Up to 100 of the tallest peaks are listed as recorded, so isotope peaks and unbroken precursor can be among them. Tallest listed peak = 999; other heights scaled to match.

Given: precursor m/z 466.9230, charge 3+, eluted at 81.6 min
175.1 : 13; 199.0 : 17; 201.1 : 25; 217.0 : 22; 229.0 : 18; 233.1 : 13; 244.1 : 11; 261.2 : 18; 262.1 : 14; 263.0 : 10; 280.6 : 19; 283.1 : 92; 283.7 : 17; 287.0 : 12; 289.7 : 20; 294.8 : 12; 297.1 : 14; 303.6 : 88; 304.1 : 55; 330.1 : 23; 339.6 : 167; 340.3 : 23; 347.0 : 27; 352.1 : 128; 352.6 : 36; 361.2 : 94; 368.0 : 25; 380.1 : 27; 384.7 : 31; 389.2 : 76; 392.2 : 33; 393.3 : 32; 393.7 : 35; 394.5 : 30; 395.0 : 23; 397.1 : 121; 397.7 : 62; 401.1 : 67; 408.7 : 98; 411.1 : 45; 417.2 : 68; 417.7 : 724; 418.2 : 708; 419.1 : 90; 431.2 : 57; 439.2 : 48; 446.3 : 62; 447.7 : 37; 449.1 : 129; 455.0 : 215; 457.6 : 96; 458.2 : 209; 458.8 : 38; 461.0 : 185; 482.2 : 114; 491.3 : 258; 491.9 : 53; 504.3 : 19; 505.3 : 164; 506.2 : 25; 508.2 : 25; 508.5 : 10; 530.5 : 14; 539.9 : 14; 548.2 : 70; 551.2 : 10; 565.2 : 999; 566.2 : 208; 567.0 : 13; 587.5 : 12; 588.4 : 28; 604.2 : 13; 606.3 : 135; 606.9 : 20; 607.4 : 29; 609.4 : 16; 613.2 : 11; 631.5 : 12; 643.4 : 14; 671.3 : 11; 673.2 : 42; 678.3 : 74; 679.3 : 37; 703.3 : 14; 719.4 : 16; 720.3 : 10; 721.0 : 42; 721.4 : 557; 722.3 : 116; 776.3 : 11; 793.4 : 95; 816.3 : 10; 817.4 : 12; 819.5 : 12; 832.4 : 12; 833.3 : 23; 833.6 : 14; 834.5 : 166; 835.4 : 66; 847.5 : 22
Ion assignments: 304.1 y2 +ER | 418.2 y3 +N | 565.2 y4 +F | 283.1 y4++ | 678.3 y5 +L | 339.6 y5++ | 793.4 y6 +D | 397.1 y6++ | 447.7 y7++ +T | 392.2 b1 +[TMTpro]-S | 505.3 b2 +L | 606.3 b3 +T | 721.4 b4 +D | 361.2 b4++ | 834.5 b5 +L | 417.7 b5++ | 491.3 b6++ +F | 401.1 y3-NH3 | 588.4 b3-H2O | 352.1 b4-H2O++ | 408.7 b5-H2O++ | 482.2 b6-H2O++ | 461.0 parent-H2O+++ | 419.1 y3 iso1 | 506.2 b2 iso1 | 566.2 y4 iso1 | 679.3 y5 iso1 | 722.3 b4 iso1 | 835.4 b5 iso1
Peptide call: [TMTpro]-SLTDLFNER, probability 0.99
Modifications: a TMTpro tag on the N-terminus
Calculated mass: 1397.7475 Da
Error: -0.3 ppm
Backbone bonds with an ion: 7 of 8
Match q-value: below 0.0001
Observed mass: 1397.747 Da

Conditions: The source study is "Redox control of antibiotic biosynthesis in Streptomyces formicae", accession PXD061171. Organism of origin: Streptomyces formicae. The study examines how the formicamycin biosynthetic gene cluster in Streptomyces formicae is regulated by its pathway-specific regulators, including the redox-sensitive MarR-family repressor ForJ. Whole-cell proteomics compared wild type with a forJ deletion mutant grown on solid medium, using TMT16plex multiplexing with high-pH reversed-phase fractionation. Recorded for this sample: material: whole-cell biomass; medium: SFM agar; time: 5 days growth. Proteins were digested with trypsin. Data were collected with CID fragmentation on Orbitrap Eclipse. Expect fragment mass errors of up to 0.5 m/z.